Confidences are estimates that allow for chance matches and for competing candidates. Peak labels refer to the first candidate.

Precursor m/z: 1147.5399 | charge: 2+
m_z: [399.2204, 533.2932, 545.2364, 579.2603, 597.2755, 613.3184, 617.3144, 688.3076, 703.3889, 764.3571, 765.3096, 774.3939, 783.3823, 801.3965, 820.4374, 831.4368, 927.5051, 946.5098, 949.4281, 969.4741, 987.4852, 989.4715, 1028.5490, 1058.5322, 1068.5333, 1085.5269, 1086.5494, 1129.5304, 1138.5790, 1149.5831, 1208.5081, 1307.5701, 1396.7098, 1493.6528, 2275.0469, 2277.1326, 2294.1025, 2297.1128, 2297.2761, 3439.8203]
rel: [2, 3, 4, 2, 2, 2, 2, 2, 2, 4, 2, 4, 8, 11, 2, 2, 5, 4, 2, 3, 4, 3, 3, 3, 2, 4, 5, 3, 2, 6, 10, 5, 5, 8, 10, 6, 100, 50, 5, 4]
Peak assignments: y5 533.2932; y7 +AC[Carbamidomethyl] 764.3571; y11 1208.5081; y12 +V 1307.5701; y13 +W 1493.6528; b4 399.2204; b8 801.3965; b9 +W 987.4852; b10 +V 1086.5494; b8-18 783.3823; b9-18 969.4741; b10-18 1068.5333
Best hit: GDIITDSVWVDVDDAC[Carbamidomethyl]EGTVK
Estimated probability: 0.90
Chemical formula: C97H152N24O38S | Calculated monoisotopic mass: 2293.0420 Da | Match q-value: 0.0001 | Precursor neutral mass: 2293.065 Da | Residues the ladder does not order: G1-I4, T5-V8, D11-D14, A15-C16, E17-K21

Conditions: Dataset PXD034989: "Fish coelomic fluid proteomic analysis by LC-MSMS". Whole fluids stacked on NuPAGE gel and in-gel trypsin digested; HPLC fractions digested in solution. nanoLC on Aurora C18 column with 120 min (fluids) or 40 min (fractions) gradient, timsTOF Pro PASEF DDA. Protease: trypsin. Run on timsTOF Pro.